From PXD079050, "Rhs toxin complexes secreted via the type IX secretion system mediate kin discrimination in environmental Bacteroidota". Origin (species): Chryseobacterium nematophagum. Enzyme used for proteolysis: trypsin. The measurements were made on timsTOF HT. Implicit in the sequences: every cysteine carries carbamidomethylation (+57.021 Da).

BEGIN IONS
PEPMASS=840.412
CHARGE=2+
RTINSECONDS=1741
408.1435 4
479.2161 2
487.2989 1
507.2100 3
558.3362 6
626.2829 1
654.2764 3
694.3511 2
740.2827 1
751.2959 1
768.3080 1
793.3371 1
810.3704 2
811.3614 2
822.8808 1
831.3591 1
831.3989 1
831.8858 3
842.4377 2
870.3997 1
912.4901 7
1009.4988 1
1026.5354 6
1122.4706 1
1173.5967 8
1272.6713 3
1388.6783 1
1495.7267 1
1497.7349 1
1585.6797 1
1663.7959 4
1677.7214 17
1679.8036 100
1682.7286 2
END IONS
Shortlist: {"YEN(+0.98)VFNAPADAPSKR": "firm"}
Modifications: deamidation on N3
Chemical formula: C74H110N20O25
Bonds covered: 7 of 14
Peak assignments: 1679.8036 (precursor), 1173.5967 (y11), 912.4901 (y9), 558.3362 (y5), 1026.5354 (y10), 408.1435 (b3), 1272.6713 (y12), 831.8858 (precursor-NH3++), 654.2764 (b5), 507.2100 (b4), 479.2161 (a4), 694.3511 (y13++), 1009.4988 (y10-NH3), 751.2959 (b6-NH3), 626.2829 (a5), 1122.4706 (b10), 831.3989 (precursor-H2O++), 487.2989 (y4)